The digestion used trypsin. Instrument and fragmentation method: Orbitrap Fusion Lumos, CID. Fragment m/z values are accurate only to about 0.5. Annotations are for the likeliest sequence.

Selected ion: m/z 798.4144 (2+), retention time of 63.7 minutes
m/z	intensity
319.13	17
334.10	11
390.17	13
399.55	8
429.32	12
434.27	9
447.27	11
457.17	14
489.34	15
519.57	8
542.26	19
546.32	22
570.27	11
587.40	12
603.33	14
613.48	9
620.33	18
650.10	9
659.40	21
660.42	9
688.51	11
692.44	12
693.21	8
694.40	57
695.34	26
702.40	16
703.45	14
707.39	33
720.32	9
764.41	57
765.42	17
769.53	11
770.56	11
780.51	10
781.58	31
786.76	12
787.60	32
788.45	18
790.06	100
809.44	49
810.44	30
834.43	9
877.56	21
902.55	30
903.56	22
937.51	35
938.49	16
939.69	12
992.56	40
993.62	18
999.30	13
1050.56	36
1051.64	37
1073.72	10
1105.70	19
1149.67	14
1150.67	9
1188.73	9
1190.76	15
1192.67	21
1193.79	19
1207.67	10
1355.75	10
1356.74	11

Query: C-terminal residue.
Arginine, R.

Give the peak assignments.
y3 (434.27) | y5 (694.40) | y6 (809.44) | y7 (937.51) | y8 (1050.56) | y9 (1149.67) | y11++ (692.44) | b4 (447.27) | b5 (546.32) | b6 (659.40) | b7 (787.60) | b8 (902.55) | b4-H2O (429.32) | b7-H2O (769.53) | b7-NH3 (770.56) | b6 isotope (660.42) | y5 isotope (695.34) | b7 isotope (788.45) | y6 isotope (810.44) | b8 isotope (903.56) | y7 isotope (938.49) | y9 isotope (1150.67)

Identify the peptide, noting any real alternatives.
1) LVSFVLQDPYMQR (very high, 99%)

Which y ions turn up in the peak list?
y3, y5, y6, y7, y8, y9 and y11.